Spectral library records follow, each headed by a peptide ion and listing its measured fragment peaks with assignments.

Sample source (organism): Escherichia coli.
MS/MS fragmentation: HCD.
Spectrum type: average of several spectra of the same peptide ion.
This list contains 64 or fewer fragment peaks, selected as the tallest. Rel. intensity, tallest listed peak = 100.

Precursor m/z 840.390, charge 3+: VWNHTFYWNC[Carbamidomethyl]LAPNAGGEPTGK
    [101.071,6]
    [110.072,9] (imm H)
    [115.087,5]
    [120.081,26] (imm F)
    [127.087,7]
    [129.102,27] (y1-18)
    [130.065,13]
    [130.086,9] (y1-17)
    [133.043,15] (imm C(cam))
    [136.076,21] (imm Y)
    [141.102,5] (internal-AP-28)
    [147.113,12] (y1)
    [159.091,45] (imm W)
    [169.097,5] (internal-AP)
    [175.119,14]
    [183.149,5]
    [184.071,6]
    [185.165,7]
    [186.123,5] (y2-18)
    [201.123,6]
    [204.134,11] (y2)
    [212.103,20] (internal-PN)
    [213.160,6]
    [226.154,6]
    [244.165,27]
    [246.126,6] (internal-C[Carbamidomethyl]L-28)
    [274.121,5] (internal-C[Carbamidomethyl]L)
    [275.080,7] (internal-NC[Carbamidomethyl])
    [284.102,6]
    [288.202,6]
    [301.128,9] (internal-WN)
    [345.159,8] (internal-C[Carbamidomethyl]LA)
    [384.228,7] (y4-18)
    [402.234,55] (y4)
    [455.716,9] (y10-17^2+)
    [459.189,5]
    [464.231,33] (y10^2+)
    [509.198,6]
    [550.296,6]
    [553.763,6]
    [588.299,7] (y6)
    [597.266,5]
    [624.781,12] (b9^2+)
    [633.296,5]
    [638.305,9] (b5)
    [645.319,26] (y7)
    [659.294,9]
    [704.796,15] (b10^2+)
    [716.356,25] (y8)
    [785.373,11] (b6)
    [830.398,18] (y9)
    [909.435,5] (y10-18)
    [910.422,6] (y10-17)
    [920.440,6] (a7)
    [927.451,100] (y10)
    [930.439,6]
    [931.424,5]
    [948.435,20] (b7)
    [998.488,26] (y11)
    [1107.514,6]
    [1134.510,11] (b8)
    [1248.558,10] (b9)
    [1317.572,7]
    [1408.587,5] (b10)
P(correct): 99%

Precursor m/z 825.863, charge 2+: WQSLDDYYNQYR
    [120.081,5]
    [129.066,9]
    [129.102,11]
    [130.065,13]
    [130.086,4]
    [132.081,12]
    [136.076,15] (imm Y)
    [147.076,17]
    [147.113,7]
    [148.503,4]
    [158.092,2] (y1-17)
    [159.092,100] (imm W)
    [169.097,13]
    [169.133,6]
    [170.060,52]
    [173.128,4] (internal-SL-28)
    [175.119,16] (y1)
    [181.061,7]
    [187.087,16]
    [201.124,4] (internal-SL)
    [204.113,35]
    [215.118,7]
    [216.098,3] (internal-QS)
    [225.102,6]
    [287.150,7] (a2)
    [298.118,48] (b2-17)
    [315.145,30] (b2)
    [338.181,9] (y2)
    [367.139,4]
    [368.125,3]
    [384.166,7] (b3-18)
    [385.151,4] (b3-17)
    [402.176,9] (b3)
    [466.242,7] (y3)
    [541.228,2]
    [580.284,17] (y4)
    [596.237,3]
    [723.818,5] (y11-18^2+)
    [743.346,23] (y5)
    [816.895,8]
    [906.411,40] (y6)
    [1021.436,30] (y7)
    [1136.466,34] (y8)
    [1249.546,20] (y9)
    [1318.558,4] (y10-18)
    [1319.564,5] (y10-17)
    [1336.581,91] (y10)
    [1447.612,20] (y11-17)
P(correct): 99%

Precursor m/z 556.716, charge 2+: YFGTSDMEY
    [165.055,62]
    [166.086,5]
    [169.134,3]
    [171.077,3]
    [175.119,4]
    [182.081,100] (y1)
    [199.181,3]
    [200.139,4]
    [201.123,2]
    [205.098,3]
    [213.087,2]
    [217.098,2]
    [219.080,4]
    [224.107,3]
    [226.082,4]
    [227.066,5]
    [228.134,3]
    [233.094,4]
    [235.107,2]
    [244.093,35]
    [247.075,4]
    [247.108,16]
    [261.091,12]
    [261.123,3]
    [262.118,16]
    [283.144,24] (a2)
    [288.134,3] (internal-FGT-18)
    [293.113,37] (y2-18)
    [295.166,5]
    [304.113,3] (internal-TSD)
    [306.145,3] (internal-FGT)
    [311.140,11] (b2)
    [312.049,4]
    [313.155,12]
    [321.159,3]
    [330.060,3]
    [334.107,4] (internal-SDM)
    [343.125,6]
    [361.135,7] (internal-GTSD)
    [368.161,7] (b3)
    [376.118,3] (internal-DME)
    [391.162,3]
    [428.037,4]
    [451.197,3] (b4-18)
    [469.210,3] (b4)
    [472.181,4]
    [490.192,6]
    [492.176,2]
    [508.203,6]
    [538.236,4]
    [603.210,4]
    [621.226,4]
    [626.247,5]
    [635.243,4]
    [651.337,4]
    [653.256,7] (b6-18)
    [671.267,12] (b6)
    [674.381,3]
    [696.300,2]
    [709.286,3]
    [726.310,4]
    [766.285,4]
    [784.291,5] (b7-18)
    [913.338,2] (b8-18)
P(correct): 99%